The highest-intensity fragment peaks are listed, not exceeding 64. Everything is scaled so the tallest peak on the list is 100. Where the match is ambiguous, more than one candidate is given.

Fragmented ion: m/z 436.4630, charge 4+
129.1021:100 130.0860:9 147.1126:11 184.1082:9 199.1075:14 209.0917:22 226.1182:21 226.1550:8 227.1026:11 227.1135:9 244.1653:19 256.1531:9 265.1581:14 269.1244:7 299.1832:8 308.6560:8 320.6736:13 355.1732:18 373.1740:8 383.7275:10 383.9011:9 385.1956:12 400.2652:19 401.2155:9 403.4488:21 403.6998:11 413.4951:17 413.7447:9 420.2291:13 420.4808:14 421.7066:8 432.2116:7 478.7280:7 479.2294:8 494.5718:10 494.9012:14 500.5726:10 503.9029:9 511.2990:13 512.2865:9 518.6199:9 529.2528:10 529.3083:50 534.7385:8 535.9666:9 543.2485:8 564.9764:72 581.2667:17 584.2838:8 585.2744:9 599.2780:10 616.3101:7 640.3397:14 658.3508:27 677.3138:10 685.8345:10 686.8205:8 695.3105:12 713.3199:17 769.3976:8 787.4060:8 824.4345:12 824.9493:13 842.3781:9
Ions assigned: 129.10: y1-H2O, 130.09: y1-NH3, 147.11: y1, 226.12: b2-H2O, 226.16: y2-H2O, 227.10: b2-NH3, 244.17: y2, 256.15: y4-H2O++, 265.16: y4++, 308.66: b5++, 320.67: y5-H2O++, 373.17: b3, 385.20: y6-H2O++, 400.27: y3, 421.71: b7++, 432.21: precursor-NH3++++, 478.73: b8++, 479.23: b8++ isotope, 500.57: y12+++, 511.30: y4-H2O, 512.29: y4-NH3, 529.31: y4, 534.74: b9-NH3++, 543.25: b9++, 599.28: b5-NH3, 616.31: b5, 640.34: y5-H2O, 658.35: y5, 677.31: y11-NH3++, 685.83: y11++, 769.40: y6-H2O, 787.41: y6
Best match: DKESRPENEEERPK
Assignment confidence: secure, 99%
Modifications: none
Elemental formula: C70H115N23O29
Matched intensity: 53%
Bond coverage: 10 of 13
From protein: Protein XRP2 (RP2, O75695)
Observed mass: 1741.823 Da

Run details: The sample was prepared from Homo sapiens. Sample conditions: clinical group: histologically normal; time: fetal; material: gut; extract: basic reversed-phase peptide fractionation; method: basic reversed-phase fractionation, LTQ Orbitrap Elite; fraction: 16. Fragmentation type: HCD.